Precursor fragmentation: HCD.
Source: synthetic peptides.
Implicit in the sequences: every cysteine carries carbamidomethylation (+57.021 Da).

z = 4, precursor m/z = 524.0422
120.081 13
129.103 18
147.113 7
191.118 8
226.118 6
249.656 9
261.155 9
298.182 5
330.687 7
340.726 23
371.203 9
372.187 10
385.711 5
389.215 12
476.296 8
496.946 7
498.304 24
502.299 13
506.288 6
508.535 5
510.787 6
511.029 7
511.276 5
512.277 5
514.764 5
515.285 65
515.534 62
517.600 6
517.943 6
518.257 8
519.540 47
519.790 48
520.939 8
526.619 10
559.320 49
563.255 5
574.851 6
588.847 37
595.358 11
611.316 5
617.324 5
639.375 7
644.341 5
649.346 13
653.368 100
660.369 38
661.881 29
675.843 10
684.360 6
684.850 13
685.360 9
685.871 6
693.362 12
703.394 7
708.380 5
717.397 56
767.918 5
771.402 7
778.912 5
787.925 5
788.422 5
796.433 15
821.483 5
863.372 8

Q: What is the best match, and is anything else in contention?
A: LLRDPLSRPGAEQTGIQNK
Posterior probability: 99%

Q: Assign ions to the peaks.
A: y1-H2O+ at 129.103 | y1+ at 147.113 | int. PGA at 226.118 | b4++ at 249.656 | y2+ at 261.155 | b5++ at 298.182 | y6++ at 330.687 | y3-H2O+ at 371.203 | y3-NH3+ at 372.187 | y7-H2O++ at 385.711 | y3+ at 389.215 | b8++ at 476.296 | b4+ at 498.304 | y4+ at 502.299 | p-H2O++++ at 519.540 | p-NH3++++ at 519.790 | y5+ at 559.320 | b11++ at 588.847 | b5+ at 595.358 | b12++ at 653.368 | y6+ at 660.369 | y13-H2O++ at 684.360 | y13-NH3++ at 684.850 | y13++ at 693.362 | b13++ at 717.397 | b14++ at 767.918 | y7-NH3+ at 771.402 | b15-NH3++ at 787.925 | y7+ at 788.422 | b15++ at 796.433

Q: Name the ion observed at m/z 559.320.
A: That's y5+ at m/z 559.320, in other words the last 5 residues (GIQNK), charge 1+.

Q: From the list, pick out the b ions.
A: b4, b5, b8, b11, b12, b13, b14 and b15.

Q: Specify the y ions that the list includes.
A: y1, y2, y3, y4, y5, y6, y7 and y13.

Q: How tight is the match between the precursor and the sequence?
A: Computed m/z 524.0420, giving +0.4 ppm error.